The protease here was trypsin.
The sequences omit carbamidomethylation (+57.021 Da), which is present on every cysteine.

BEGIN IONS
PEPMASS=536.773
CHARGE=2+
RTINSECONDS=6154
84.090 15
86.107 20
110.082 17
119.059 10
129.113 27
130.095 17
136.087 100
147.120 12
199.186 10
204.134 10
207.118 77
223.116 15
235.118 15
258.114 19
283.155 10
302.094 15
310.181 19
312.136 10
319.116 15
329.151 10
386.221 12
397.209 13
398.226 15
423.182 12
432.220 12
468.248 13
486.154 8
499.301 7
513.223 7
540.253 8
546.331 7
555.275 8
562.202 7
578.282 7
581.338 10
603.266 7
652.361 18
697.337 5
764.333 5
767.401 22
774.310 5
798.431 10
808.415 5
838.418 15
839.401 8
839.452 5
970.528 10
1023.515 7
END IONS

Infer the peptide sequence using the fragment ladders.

The neutral mass of the precursor (m/z 536.773, 2+) is 1071.531 Da.

y series (read from the C-terminus; start 19.018, water plus a proton):
y2 310.181: +291.163 = maybe K + Y; order not shown
y3 397.209: +87.028 = S
y4 468.248: +71.039 = A
y5 581.338: +113.090 = L/I
y6 652.361: +71.023 = A
y7 767.401: +115.040 = D
y8 838.418: +71.017 = A
How far from the last y ion to MH+? 234.12 = maybe H + P; order not shown

What the steps support is {234.12}ADALAS{291.163}; they leave the rest open. Any L could be I.

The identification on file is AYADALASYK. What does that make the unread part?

AY weighs 234.100, for the gap of 234.12.
YK weighs 291.158, for the gap of 291.163.
Total: 1071.524 Da calculated, 1071.531 Da from the precursor.

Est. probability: 99%
Peak assignments:
310.181: y2
397.209: y3
468.248: y4
581.338: y5
652.361: y6
767.401: y7
838.418: y8